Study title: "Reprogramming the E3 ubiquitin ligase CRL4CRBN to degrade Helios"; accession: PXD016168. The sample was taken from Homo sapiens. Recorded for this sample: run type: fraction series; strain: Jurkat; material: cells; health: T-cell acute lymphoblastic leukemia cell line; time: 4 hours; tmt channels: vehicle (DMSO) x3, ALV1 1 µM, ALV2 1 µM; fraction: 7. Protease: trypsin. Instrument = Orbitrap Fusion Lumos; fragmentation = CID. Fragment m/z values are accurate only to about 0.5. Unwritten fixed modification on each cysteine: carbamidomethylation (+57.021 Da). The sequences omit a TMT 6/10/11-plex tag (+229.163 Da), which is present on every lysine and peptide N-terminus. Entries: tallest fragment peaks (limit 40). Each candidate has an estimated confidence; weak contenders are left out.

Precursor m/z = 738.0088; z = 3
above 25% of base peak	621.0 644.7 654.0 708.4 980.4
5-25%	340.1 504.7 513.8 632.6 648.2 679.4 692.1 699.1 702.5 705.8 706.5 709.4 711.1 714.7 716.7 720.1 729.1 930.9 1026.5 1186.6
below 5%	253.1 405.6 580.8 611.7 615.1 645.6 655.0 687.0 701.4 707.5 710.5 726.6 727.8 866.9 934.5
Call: GPGTHMSEPPHNNM[Oxidation]QVYA [90%]
Theoretical neutral mass: 2211.0040 Da | Precursor error: +0.3 ppm | Share of listed intensity explained: 57% | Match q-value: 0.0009 | Measured neutral mass: 2211.005 Da | Order taken from the database: G1-H5, S7-E8, P9-M14
Peak assignments: 253.1 is y2, 340.1 is b5^2, 405.6 is b6^2, 513.8 is b8^2, 621.0 is b15^3, 648.2 is b16-H2O^3, 654.0 is b16^3, 708.4 is b17^3, 866.9 is b14^2, 930.9 is b15^2, 980.4 is b16^2, 1026.5 is b8, 1186.6 is y10